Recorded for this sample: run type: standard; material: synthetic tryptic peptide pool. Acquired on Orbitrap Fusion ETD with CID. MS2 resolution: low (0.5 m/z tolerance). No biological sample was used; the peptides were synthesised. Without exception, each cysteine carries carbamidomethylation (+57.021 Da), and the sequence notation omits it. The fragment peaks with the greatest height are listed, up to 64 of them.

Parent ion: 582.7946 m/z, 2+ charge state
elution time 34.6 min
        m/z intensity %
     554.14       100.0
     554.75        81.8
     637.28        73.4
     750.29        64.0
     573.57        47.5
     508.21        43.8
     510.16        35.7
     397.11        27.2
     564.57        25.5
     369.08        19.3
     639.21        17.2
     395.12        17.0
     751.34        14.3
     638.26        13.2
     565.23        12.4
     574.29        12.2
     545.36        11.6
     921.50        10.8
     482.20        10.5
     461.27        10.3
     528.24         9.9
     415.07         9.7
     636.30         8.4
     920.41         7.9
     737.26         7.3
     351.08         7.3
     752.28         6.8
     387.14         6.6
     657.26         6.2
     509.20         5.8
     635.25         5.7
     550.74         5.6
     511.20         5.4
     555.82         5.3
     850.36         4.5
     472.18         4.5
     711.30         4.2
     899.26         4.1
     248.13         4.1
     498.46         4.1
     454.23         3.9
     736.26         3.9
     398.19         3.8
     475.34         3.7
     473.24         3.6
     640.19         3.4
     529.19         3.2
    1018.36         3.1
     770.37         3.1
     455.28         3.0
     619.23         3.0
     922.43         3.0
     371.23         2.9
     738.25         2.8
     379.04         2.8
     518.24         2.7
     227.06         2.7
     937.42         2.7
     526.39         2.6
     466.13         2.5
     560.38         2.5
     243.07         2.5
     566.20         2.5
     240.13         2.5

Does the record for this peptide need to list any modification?
Yes, it is modified: oxidation on M8.

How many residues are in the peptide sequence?
10 residues long.

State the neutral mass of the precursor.
The m/z less the proton mass (1.00728), all multiplied by 2, is 1163.575 Da.

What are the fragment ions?
y2 +TK: 248.13
y3 +M(ox): 395.12
y4 +I: 508.21
y5 +E: 637.28
y6 +L: 750.29
y8 +GL: 920.41
y9(2+) +D: 518.24
b4: 415.07
b5 +L: 528.24
b6 +E: 657.26
b7 +I: 770.37
y5-H2O: 619.23
b2-H2O: 227.06
b4-H2O: 397.11
b5-H2O: 510.16
b6-H2O: 639.21
b8-H2O: 899.26
a4: 387.14
precursor-H2O(2+): 573.57
b4-H2O iso1: 398.19
y4 iso1: 509.20
b5-H2O iso1: 511.20
b5 iso1: 529.19
y5 iso1: 638.26
b6-H2O iso1: 640.19
y6 iso1: 751.34

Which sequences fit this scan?
EDGLLEIM(ox)TK
Assignment confidence: 0.99

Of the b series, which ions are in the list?
b4, b5, b6 and b7.

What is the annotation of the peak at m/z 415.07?
The peak at m/z 415.07 comes from b4, that is, the first 4 residues (EDGL), charge 1+.

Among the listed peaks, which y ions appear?
y2, y3, y4, y5, y6, y8 and y9.